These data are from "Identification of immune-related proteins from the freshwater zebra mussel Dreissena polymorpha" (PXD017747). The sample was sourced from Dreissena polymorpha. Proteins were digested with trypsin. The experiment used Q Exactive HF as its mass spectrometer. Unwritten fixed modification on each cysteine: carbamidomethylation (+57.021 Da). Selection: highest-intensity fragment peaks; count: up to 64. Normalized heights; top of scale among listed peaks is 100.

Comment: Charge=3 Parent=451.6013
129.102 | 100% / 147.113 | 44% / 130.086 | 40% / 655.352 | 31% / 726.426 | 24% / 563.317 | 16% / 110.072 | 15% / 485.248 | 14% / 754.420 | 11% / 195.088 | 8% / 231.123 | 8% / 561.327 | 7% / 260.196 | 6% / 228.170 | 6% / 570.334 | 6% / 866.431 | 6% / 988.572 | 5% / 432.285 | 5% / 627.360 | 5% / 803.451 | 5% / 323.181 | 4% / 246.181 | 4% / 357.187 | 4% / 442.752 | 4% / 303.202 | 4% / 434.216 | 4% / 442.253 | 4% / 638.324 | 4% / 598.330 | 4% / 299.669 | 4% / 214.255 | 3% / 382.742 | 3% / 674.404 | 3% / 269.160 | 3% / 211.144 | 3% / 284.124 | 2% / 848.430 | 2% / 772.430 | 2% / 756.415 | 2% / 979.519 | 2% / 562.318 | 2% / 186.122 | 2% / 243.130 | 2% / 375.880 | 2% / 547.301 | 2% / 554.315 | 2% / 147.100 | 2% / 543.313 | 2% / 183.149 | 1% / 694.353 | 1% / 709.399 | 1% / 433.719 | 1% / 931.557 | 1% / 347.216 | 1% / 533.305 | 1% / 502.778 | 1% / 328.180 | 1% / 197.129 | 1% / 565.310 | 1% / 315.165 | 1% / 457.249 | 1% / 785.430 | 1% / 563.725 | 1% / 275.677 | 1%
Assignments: 147.113 (y1 +K) | 260.196 (y2 +I) | 432.285 (y4 +TA) | 561.327 (y5 +E) | 674.404 (y6 +I) | 803.451 (y7 +E) | 931.557 (y8 +K) | 988.572 (y9 +G) | 563.317 (y10^2+ +H) | 375.880 (y10^3+) | 627.360 (y11^2+ +K) | 228.170 (b2 +VK) | 275.677 (b5^2+ +HGK) | 547.301 (b10^2+) | 129.102 (y1-H2O) | 130.086 (y1-NH3) | 543.313 (y5-H2O) | 785.430 (y7-H2O) | 554.315 (y10-H2O^2+) | 211.144 (b2-NH3) | 347.216 (b3-H2O) | 502.778 (b9-H2O^2+) | 315.165 (int GKE) | 323.181 (int KHG) | 110.072 (imm(H))
Proposed sequence: VKHGKEIETAIK (prob. 99%)
Modified residues: none | Molecular formula: C60H105N17O18 | Calculated monoisotopic mass: 1351.7823 Da | Error: -0.2 ppm | Protein match: Annexin (DPMN_098065, A0A9D4R6A9) | Position in protein: 224-235 | Protein's organism: Dreissena polymorpha | Neutral mass: 1351.782 Da